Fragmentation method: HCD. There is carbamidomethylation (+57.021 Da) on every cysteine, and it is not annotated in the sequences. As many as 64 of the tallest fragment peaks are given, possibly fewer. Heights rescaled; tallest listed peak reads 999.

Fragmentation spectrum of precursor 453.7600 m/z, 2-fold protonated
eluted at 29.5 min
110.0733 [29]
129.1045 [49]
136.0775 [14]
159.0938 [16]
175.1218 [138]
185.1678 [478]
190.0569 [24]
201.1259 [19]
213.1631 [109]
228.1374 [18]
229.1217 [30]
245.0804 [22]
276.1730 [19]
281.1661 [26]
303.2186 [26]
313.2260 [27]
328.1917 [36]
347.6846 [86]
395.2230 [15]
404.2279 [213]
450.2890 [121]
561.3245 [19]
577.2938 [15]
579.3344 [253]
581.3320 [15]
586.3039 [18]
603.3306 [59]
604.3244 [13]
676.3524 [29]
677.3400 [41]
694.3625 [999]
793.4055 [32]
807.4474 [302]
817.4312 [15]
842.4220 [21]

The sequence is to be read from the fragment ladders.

The precursor appears at m/z 453.7600 with charge 2+; its neutral mass is 905.505 Da.

The y series is read from the C-terminus and starts from water plus a proton (19.018):
y1 175.1218: +156.1040 = R
y2 303.2186: +128.0968 = K
y3 450.2890: +147.0704 = F
y4 579.3344: +129.0454 = E
y5 694.3625: +115.0281 = D
y6 807.4474: +113.0849 = L/I
Gap from the last y ion to MH+: 99.07 = V

b series (read from the N-terminus; start 1.007, a proton):
b2 213.1631: +212.1558 = possibly L/I + V (order not shown)
b3 328.1917: +115.0286 = D

With a calculated mass of 905.497 Da, VLDEFKR is the matched peptide. These steps cannot tell L from I.

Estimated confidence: almost certain
Peak annotations:
mz,ion
694.3625,y5
185.1678,a2
807.4474,y6
579.3344,y4
404.2279,y6²⁺
175.1218,y1
450.2890,y3
213.1631,b2
347.6846,y5²⁺
677.3400,y5-NH3
328.1917,b3
229.1217,int(LD)
676.3524,y5-H2O
281.1661,y4-H2O²⁺
303.2186,y2
245.0804,int(DE)
561.3245,y4-H2O
201.1259,int(LD-CO)
276.1730,int(FK)
395.2230,y6-H2O²⁺